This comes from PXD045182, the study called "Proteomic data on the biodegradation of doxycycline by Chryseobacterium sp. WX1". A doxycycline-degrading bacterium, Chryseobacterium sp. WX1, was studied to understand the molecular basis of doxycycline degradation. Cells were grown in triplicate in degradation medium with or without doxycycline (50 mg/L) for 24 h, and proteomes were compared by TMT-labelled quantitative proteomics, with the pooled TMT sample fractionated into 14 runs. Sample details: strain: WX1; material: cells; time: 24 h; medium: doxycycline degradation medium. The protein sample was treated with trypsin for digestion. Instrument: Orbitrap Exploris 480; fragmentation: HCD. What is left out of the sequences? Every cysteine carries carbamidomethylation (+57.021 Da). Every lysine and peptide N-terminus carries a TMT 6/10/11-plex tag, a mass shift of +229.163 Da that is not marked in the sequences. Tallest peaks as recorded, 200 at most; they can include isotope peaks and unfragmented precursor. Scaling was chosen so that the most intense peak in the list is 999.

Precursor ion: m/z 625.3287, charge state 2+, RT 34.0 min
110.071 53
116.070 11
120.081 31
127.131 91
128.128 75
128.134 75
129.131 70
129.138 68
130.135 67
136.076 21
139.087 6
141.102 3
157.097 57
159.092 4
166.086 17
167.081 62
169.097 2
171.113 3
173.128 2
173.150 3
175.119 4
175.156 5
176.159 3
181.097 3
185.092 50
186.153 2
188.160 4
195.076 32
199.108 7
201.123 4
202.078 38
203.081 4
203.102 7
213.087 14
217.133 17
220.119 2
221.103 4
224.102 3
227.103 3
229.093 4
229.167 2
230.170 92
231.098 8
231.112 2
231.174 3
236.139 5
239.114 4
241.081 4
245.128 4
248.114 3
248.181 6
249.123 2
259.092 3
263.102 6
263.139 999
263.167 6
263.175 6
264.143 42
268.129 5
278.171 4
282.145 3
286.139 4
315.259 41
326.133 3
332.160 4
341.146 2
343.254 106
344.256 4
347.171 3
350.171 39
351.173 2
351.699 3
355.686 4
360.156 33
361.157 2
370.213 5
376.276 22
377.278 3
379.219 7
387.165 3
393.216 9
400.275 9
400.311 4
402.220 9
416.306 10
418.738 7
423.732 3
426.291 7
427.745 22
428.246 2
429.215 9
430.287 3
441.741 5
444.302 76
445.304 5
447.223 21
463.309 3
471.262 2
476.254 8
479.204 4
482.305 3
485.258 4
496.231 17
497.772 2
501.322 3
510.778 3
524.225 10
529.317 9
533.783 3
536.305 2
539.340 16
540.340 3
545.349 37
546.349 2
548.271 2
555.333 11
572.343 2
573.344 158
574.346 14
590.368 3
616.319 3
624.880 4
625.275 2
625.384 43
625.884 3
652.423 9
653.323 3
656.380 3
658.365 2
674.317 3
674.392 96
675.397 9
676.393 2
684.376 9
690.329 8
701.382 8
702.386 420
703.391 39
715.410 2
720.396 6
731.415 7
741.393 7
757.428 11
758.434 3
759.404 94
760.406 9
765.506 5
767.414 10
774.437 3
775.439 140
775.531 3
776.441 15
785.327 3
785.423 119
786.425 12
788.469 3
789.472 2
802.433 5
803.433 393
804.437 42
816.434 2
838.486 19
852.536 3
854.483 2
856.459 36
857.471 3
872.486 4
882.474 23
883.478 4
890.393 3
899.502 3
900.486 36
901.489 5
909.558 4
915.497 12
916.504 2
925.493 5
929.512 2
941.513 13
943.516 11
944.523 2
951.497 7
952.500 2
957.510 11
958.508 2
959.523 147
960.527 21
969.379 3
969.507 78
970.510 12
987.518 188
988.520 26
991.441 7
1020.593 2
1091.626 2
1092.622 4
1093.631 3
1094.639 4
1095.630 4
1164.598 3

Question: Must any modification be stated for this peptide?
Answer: No, there is none to report.

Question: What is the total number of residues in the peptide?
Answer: Number of residues: 9.

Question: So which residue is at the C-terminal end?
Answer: Phenylalanine, F.

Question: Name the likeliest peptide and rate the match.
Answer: LTEETPSPF
Certainty: 0.99
Also possible: none in contention

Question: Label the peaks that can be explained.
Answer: imm. F 120.081 | reporter 127.131 | reporter 128.128 | reporter 128.134 | reporter 129.131 | reporter 129.138 | reporter 130.135 | internal PS-CO 157.097 | y1 166.086 | internal PS-H2O 167.081 | internal TP-CO 171.113 | internal TP-H2O 181.097 | internal PS 185.092 | internal TP 199.108 | internal TE-CO 203.102 | internal TE-H2O 213.087 | intact tag 230.170 | internal TE 231.098 | intact tag iso1 231.174 | internal EE-H2O 241.081 | y2-H2O 245.128 | internal EE 259.092 | y2 263.139 | y2 iso1 264.143 | internal TPS-H2O 268.129 | internal PSP 282.145 | internal TPS 286.139 | a1 315.259 | y3-H2O 332.160 | b1 343.254 | b1 iso1 344.256 | y3 350.171 | y3 iso1 351.173 | a2 416.306 | b2-H2O 426.291 | y4-H2O 429.215 | b2 444.302 | b2 iso1 445.304 | y4 447.223 | a3 545.349 | a3 iso1 546.349 | y5 548.271 | b3-H2O 555.333 | b3 573.344 | b3 iso1 574.346 | parent-H2O^2+ 616.319 | a4 674.392 | a4 iso1 675.397 | b4-H2O 684.376 | b4 702.386 | b4 iso1 703.391 | a5 775.439 | a5 iso1 776.441 | b5-H2O 785.423 | b5-H2O iso1 786.425 | b5 803.433 | b5 iso1 804.437 | a6 872.486 | b6-H2O 882.474 | b6-H2O iso1 883.478 | b6 900.486 | b6 iso1 901.489 | a7 959.523 | a7 iso1 960.527 | b7-H2O 969.507 | b7-H2O iso1 970.510 | b7 987.518 | b7 iso1 988.520

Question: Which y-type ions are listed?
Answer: y1, y2, y3, y4 and y5.

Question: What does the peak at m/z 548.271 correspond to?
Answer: That's y5 at m/z 548.271, in other words the last 5 residues (TPSPF), charge 1+.

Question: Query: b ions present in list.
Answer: b1, b2, b3, b4, b5, b6 and b7.

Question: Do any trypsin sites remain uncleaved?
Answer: No, none.